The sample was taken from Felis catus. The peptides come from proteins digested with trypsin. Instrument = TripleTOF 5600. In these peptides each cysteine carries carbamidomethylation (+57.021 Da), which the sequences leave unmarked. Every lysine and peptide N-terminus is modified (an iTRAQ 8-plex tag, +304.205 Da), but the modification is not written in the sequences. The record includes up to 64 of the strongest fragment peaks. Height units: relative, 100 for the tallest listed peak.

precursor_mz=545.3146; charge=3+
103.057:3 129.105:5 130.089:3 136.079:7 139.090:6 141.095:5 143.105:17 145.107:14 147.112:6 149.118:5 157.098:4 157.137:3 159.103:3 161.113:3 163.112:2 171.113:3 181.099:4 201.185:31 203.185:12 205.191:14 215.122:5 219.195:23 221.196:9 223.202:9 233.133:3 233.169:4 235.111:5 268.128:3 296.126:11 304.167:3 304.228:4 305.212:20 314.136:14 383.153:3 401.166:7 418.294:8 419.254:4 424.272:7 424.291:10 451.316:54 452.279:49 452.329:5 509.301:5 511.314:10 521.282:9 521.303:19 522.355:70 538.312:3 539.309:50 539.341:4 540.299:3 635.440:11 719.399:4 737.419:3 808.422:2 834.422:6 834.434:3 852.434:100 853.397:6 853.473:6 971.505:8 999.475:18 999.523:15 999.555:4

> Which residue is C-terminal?
Lysine, i.e. K.

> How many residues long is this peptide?
9 residues long.

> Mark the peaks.
451.316 -> y1, 522.355 -> y2, 635.440 -> y3, 452.279 -> b1, 539.309 -> b2, 737.419 -> b4, 852.434 -> b5, 999.523 -> b6, 521.303 -> b2-H2O, 719.399 -> b4-H2O, 834.434 -> b5-H2O, 424.291 -> a1, 511.314 -> a2, 971.505 -> a6, 314.136 -> int PTD, 401.166 -> int SPTD, 305.212 -> cleaved tag

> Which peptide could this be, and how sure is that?
FSPTDFLAK, probability 99%

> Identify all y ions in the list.
y1, y2 and y3.

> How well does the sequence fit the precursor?
With a calculated m/z of 545.3185, the error comes to -7.1 ppm.

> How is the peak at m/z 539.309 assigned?
For m/z 539.309, the assignment is b2: the first 2 residues (FS), charge 1+.

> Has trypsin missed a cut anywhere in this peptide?
No site was missed.